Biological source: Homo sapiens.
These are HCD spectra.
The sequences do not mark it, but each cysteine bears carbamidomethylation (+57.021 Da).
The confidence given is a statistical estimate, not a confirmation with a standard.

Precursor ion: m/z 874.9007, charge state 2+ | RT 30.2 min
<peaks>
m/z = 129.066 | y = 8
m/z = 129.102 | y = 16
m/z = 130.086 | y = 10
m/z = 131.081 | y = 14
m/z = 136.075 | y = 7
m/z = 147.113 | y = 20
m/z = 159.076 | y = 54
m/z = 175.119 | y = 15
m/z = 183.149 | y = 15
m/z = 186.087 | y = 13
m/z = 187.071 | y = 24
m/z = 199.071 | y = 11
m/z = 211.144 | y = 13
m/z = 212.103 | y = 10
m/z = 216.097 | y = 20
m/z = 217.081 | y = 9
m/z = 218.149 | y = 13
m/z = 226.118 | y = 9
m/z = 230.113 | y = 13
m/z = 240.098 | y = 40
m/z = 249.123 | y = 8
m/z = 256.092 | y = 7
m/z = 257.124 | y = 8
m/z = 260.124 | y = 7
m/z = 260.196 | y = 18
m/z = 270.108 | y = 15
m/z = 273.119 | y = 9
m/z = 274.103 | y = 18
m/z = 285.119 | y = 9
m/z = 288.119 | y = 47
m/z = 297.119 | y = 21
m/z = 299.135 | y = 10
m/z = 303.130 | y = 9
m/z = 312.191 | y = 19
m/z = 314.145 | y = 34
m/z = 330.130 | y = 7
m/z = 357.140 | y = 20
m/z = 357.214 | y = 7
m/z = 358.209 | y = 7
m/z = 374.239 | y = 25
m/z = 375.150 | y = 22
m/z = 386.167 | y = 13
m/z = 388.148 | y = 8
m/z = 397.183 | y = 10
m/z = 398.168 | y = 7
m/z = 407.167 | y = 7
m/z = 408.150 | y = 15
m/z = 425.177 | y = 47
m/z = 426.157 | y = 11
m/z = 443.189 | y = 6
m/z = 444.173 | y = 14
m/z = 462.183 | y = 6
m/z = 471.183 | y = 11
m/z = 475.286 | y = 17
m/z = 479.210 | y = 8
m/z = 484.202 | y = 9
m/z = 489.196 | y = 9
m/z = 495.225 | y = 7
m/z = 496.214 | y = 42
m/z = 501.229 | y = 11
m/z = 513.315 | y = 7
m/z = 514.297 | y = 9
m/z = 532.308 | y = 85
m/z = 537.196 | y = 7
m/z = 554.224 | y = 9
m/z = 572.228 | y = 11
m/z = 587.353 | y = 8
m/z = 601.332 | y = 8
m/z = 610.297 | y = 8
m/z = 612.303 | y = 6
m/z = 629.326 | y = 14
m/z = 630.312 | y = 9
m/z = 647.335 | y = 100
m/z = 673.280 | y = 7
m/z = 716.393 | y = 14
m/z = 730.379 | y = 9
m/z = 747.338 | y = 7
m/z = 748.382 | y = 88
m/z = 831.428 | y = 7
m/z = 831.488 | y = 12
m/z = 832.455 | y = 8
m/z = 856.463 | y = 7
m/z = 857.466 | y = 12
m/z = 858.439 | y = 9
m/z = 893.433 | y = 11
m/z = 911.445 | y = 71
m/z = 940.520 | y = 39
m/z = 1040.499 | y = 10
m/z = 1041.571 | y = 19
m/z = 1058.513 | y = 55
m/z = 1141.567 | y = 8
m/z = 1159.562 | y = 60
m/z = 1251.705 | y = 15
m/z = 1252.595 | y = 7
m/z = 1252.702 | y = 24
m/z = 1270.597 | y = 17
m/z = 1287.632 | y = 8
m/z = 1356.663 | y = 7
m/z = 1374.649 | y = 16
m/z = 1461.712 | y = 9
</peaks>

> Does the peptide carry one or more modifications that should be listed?
Yes. Modification(s): deamidation on N11.

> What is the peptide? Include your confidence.
TGESSQTFYTN[Deamidated]GTNLK
Conf.: firm, 99%

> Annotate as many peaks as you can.
129.102 y1-H2O, 130.086 y1-NH3, 131.081 a2, 136.075 Y immonium, 147.113 y1, 159.076 b2, 187.071 int GE, 199.071 int ES-H2O, 212.103 int QT-H2O, 216.097 int SQ, 217.081 int ES, 230.113 int QT, 249.123 int TF, 256.092 int GES-H2O, 260.124 a3, 260.196 y2, 270.108 b3-H2O, 273.119 int GTN, 274.103 int GES, 285.119 int SSQ-H2O, 288.119 b3, 303.130 int SSQ, 357.140 b4-H2O, 357.214 y3-NH3, 374.239 y3, 375.150 b4, 388.148 int N[Deamidated]GTN, 444.173 b5-H2O, 462.183 b5, 475.286 y4, 514.297 y5-H2O, 532.308 y5, 572.228 b6-H2O, 629.326 y6-H2O, 630.312 y6-NH3, 647.335 y6, 673.280 b7-H2O, 730.379 y7-H2O, 748.382 y7, 893.433 y8-H2O, 911.445 y8, 1040.499 y9-H2O, 1058.513 y9, 1159.562 y10, 1270.597 y11-NH3, 1374.649 y12

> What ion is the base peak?
The m/z 647.335 peak is y6, meaning the last 6 residues (NGTNLK), charge 1+.

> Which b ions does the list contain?
b2, b3, b4 and b5.

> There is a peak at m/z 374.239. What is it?
m/z 374.239 is labelled y3, which refers to the last 3 residues (NLK), charge 1+.